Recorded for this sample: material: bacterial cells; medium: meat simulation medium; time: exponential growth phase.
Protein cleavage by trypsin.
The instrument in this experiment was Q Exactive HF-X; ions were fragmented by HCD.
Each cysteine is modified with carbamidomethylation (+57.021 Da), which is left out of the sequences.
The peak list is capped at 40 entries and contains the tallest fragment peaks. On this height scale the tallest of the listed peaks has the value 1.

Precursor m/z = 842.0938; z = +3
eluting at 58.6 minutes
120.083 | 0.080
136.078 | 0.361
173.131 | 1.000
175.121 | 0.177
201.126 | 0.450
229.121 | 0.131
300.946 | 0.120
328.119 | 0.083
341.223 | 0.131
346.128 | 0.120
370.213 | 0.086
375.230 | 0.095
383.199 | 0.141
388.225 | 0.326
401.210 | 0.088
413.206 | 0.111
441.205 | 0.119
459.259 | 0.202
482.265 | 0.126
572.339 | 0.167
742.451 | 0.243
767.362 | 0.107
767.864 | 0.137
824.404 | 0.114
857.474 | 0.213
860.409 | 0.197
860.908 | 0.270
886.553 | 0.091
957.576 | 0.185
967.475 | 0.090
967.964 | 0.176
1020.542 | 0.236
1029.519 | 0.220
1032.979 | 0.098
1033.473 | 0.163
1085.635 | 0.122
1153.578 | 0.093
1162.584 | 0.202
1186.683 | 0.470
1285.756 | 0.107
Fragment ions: 175.121 [y1], 572.339 [y4], 742.451 [y6], 857.474 [y7], 1020.542 [y8], 1162.584 [y19++], 201.126 [b2], 1153.578 [b10-NH3], 967.964 [b17-H2O++], 173.131 [a2], 229.121 [int(VE)], 120.083 [imm(F)], 136.078 [imm(Y)]
Ranking:
1) TVENFLTHVENGYYDGLIFHR: 90%
Modified residues: none
Calculated monoisotopic mass: 2523.2183 Da
Precursor mass error: +16.3 ppm
Matched intensity: 46%
Bond coverage: 6 of 20
Organism: Brochothrix thermosphacta
Order not shown by the fragments: T1-V2, E3-Y13, G16-L17, I18-H20